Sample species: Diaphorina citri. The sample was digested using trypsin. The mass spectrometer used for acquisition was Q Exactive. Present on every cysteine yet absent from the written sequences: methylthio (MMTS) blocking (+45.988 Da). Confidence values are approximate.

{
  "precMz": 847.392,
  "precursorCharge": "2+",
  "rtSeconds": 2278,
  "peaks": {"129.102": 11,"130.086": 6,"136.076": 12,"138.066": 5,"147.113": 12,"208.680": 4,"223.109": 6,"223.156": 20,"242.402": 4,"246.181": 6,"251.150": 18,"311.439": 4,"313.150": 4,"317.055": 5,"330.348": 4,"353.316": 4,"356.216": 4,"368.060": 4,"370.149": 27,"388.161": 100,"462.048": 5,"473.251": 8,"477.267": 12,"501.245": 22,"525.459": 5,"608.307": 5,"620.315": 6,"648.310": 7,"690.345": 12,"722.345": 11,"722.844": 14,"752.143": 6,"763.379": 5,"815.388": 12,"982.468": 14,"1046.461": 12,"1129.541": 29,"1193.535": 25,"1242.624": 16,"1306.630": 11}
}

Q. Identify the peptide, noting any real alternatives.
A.
#1 SYHIFYQM[Oxidation]MSGSVK	probable

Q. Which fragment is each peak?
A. y(1)-H2O (129.102), y(1)-NH3 (130.086), imm Y (136.076), y(1) (147.113), a(2) (223.109), internal-HI-CO (223.156), y(2) (246.181), internal-HI (251.150), b(3)-H2O (370.149), b(3) (388.161), a(4) (473.251), y(5) (477.267), b(4) (501.245), y(6) (608.307), a(5) (620.315), b(5) (648.310), y(12)-CH4SO²⁺ (690.345), y(12)²⁺ (722.345), y(12)²⁺ isotope (722.844), precursor-CH4SO²⁺ (815.388), y(9)-CH4SO (982.468), y(9) (1046.461), y(10)-CH4SO (1129.541), y(10) (1193.535), y(11)-CH4SO (1242.624), y(11) (1306.630)

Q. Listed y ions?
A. y1, y2, y5, y6, y9, y10, y11 and y12.